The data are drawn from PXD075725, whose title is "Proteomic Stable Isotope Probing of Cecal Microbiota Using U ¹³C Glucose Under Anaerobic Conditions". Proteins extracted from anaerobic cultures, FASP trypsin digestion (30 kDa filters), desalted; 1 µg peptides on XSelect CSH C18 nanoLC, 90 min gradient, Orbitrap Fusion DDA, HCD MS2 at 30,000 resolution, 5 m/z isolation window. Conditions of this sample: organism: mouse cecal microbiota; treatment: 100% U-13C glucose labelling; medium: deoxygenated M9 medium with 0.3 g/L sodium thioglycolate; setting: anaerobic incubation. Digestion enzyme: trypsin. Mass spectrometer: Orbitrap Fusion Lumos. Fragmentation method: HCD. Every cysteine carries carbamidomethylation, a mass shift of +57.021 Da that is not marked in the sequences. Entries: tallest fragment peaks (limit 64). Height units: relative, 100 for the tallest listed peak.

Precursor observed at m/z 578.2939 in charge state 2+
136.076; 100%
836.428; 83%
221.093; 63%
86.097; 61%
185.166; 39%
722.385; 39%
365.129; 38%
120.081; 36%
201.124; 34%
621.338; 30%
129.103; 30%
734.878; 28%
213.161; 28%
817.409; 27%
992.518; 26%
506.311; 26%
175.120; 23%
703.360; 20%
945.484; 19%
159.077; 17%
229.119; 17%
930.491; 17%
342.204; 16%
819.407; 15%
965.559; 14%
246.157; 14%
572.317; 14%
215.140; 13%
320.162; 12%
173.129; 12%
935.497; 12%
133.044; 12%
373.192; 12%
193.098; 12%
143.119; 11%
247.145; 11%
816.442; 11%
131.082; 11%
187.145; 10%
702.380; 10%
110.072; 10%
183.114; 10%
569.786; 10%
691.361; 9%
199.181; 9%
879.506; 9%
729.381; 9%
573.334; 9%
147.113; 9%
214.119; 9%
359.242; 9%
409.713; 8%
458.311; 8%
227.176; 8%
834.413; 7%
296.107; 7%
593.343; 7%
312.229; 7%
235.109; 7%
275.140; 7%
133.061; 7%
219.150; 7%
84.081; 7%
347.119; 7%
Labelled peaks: 175.120 = y(1) +R, 246.157 = y(2) +A, 359.242 = y(3) +I, 506.311 = y(4) +F, 621.338 = y(5) +D, 722.385 = y(6) +T, 836.428 = y(7) +N, 935.497 = y(8) +V, 992.518 = y(9) +G, 221.093 = b(2) +YG, 320.162 = b(3) +V, 819.407 = y(7)-NH3, 409.713 = y(7)-H2O 2+, 193.098 = a(2), 569.786 = p-NH3 2+, 214.119 = int(VN), 86.097 = imm L/I, 120.081 = imm F, 136.076 = imm Y
Ranking:
1) YGVNTDFIAR (very high)
Chemical formula: C52H78N14O16; Intensity explained: 48%; Backbone bonds with an ion: 9 of 9; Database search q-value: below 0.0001; Precursor neutral mass: 1154.573 Da